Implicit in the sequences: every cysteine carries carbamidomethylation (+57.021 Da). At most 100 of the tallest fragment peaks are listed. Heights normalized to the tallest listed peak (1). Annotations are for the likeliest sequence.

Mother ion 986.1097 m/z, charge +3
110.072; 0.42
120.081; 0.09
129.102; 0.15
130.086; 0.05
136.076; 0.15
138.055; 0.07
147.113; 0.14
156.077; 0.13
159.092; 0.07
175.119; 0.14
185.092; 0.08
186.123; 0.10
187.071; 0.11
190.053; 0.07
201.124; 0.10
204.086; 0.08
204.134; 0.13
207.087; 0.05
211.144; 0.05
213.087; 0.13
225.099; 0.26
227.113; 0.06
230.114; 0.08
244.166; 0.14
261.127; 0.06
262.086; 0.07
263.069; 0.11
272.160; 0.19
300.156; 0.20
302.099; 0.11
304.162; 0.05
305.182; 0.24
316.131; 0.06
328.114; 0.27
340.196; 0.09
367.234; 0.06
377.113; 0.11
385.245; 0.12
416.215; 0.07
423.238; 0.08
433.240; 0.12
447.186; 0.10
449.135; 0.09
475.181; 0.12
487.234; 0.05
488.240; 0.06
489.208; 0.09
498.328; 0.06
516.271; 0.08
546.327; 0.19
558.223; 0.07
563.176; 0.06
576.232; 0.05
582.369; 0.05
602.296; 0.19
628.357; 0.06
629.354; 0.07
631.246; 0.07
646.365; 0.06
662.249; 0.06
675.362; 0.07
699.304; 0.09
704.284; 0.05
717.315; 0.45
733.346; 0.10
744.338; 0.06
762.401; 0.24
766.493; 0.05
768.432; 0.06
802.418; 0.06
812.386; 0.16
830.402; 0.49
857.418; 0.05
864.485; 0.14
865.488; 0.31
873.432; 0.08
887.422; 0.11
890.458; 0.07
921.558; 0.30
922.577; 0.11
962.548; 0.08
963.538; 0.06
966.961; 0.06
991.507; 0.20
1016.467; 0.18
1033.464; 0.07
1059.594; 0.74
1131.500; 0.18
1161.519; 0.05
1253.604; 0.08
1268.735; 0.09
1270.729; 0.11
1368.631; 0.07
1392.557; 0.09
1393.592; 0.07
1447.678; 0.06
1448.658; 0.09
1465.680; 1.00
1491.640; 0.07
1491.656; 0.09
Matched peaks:
m/z 147.113: y1
m/z 204.134: y2
m/z 305.182: y3
m/z 433.240: y4
m/z 546.327: y5
m/z 675.362: y6
m/z 762.401: y7
m/z 890.458: y8
m/z 991.507: y9
m/z 1253.604: y11
m/z 1368.631: y12
m/z 1465.680: y13
m/z 733.346: y13 2+
m/z 225.099: b2
m/z 489.208: b4
m/z 602.296: b5
m/z 717.315: b6
m/z 830.402: b7
m/z 887.422: b8
m/z 1016.467: b9
m/z 1131.500: b10
m/z 1392.557: b12
m/z 1491.640: b13
m/z 129.102: y1-H2O
m/z 130.086: y1-NH3
m/z 186.123: y2-H2O
m/z 416.215: y4-NH3
m/z 873.432: y8-NH3
m/z 1447.678: y13-H2O
m/z 1448.658: y13-NH3
m/z 207.087: b2-H2O
m/z 699.304: b6-H2O
m/z 812.386: b7-H2O
m/z 185.092: internal-PD-CO
m/z 187.071: internal-GE
m/z 213.087: internal-PD
m/z 230.114: internal-TQ
m/z 262.086: internal-M[Oxidation]N
m/z 263.069: internal-DM[Oxidation]
m/z 300.156: internal-IGE
m/z 302.099: internal-GED
m/z 328.114: internal-PDD
m/z 377.113: internal-DM[Oxidation]N
m/z 449.135: internal-GEDM[Oxidation]
m/z 475.181: internal-PDDF
m/z 576.232: internal-PDDFT
m/z 704.284: internal-PDDFTQ
m/z 110.072: imm H
m/z 120.081: imm F
m/z 136.076: imm Y
Candidate sequences:
#1 HSTYLDIGEDM[Oxidation]NVPDDFTQSELQTGK | almost certain
Cleavages seen: 21 of 25 | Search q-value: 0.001 | Protein match: Calcium-binding mitochondrial carrier protein SCaMC-2 isoform X1 (LOC118267604, A0A9R0D2D0) | Location: 165-190 | Organism: Spodoptera frugiperda | Neutral mass: 2955.307 Da | Stretches of unproven order: H1-S2, T3-Y4, M11-N12, D16-F17

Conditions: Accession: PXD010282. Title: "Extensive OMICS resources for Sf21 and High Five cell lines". The study covers Spodoptera frugiperda and Trichoplusia ni. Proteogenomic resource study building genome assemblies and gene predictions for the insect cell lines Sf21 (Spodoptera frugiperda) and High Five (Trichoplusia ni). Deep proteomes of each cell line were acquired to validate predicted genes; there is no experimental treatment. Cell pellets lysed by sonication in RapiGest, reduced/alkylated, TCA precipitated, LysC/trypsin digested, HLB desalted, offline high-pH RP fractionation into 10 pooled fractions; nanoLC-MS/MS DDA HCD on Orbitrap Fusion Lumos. Recorded for this sample: strain: Sf21; material: cells; extract: tryptic peptides, high pH reversed-phase prefractionated; method: MaxQuant Andromeda peak list, HCD FTMS. The sample was digested using trypsin. Fragment m/z values are singly charged equivalents where a charge could be assigned, and as recorded otherwise.